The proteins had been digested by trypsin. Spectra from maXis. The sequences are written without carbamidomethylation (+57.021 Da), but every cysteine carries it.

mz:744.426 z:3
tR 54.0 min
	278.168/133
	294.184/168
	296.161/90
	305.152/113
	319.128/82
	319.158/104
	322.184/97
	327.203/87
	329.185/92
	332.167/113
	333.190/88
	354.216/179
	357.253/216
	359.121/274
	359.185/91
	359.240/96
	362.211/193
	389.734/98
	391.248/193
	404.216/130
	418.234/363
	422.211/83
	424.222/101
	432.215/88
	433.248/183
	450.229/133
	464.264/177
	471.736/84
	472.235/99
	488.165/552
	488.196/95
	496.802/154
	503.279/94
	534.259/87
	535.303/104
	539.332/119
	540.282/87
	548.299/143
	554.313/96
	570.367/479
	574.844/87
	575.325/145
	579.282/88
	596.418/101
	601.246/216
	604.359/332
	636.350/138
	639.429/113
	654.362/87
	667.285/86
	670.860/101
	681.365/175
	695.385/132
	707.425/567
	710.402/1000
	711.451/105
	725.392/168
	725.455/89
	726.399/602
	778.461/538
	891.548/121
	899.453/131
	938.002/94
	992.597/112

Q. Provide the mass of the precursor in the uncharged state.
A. Taking the proton mass 1.00728 off the m/z and then multiplying by 3 gives 2230.256 Da.

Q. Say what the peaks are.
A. y3 (357.25), y6 (570.37), y7 (707.43), y7 2+ (354.22), y8 (778.46), y8 2+ (389.73), y9 (891.55), y10 (992.60), y10 2+ (496.80), y12 2+ (574.84), b3 (359.12), b4 (488.17), b5 (601.25), b8 (899.45), b8 2+ (450.23), b13 2+ (670.86), b19 2+ (938.00), int(GGVI) (327.20), int(AGVT) (329.19)

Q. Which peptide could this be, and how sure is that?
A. NDEELGKLLAGVTIAHGGVIPK, 0.99

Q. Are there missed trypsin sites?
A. It contains 1, located after K7.

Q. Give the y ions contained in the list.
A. y3, y6, y7, y8, y9, y10 and y12.